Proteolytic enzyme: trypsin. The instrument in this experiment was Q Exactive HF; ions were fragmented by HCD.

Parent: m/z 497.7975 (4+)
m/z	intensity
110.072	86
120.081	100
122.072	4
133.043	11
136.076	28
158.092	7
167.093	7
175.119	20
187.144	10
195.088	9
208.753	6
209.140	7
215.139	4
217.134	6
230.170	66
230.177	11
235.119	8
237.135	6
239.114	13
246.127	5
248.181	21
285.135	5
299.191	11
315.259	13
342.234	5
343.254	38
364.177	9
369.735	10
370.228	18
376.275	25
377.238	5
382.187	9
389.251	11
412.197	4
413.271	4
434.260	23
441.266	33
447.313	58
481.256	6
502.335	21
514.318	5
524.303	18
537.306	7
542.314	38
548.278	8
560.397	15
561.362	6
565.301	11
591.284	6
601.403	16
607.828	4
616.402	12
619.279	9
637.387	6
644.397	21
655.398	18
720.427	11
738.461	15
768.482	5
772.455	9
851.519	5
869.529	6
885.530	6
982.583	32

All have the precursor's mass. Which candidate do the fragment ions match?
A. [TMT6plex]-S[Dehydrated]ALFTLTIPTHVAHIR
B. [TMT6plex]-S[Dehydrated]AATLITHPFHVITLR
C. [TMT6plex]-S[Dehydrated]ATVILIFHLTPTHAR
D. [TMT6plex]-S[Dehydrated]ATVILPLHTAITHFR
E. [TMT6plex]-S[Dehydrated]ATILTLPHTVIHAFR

B

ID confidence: strong
Matched peaks:
  120.081 imm F
  110.072 imm H
  230.170 intact tag
  542.314 b4+
  441.266 b3+
  982.583 y8+
  434.260 y7-H2O++
  502.335 y4+
  175.119 y1+
  524.303 b4-H2O+
  655.398 b5+
  370.228 b2+
  601.403 y5+
  738.461 y6+
  239.114 internal TH
  389.251 y3+
  299.191 b1+
  187.144 internal TL-CO
  369.735 y6++
  382.187 internal HPF
  235.119 internal HP
  209.140 internal HV-CO
  158.092 y1-NH3+
  481.256 internal PFHV
  885.530 y7+
  237.135 internal HV
  637.387 b5-H2O+
  869.529 b7+
  768.482 b6+
  851.519 b7-H2O+
  514.318 a4+
  285.135 internal FH
  342.234 a2+
  215.139 internal TL
  413.271 a3+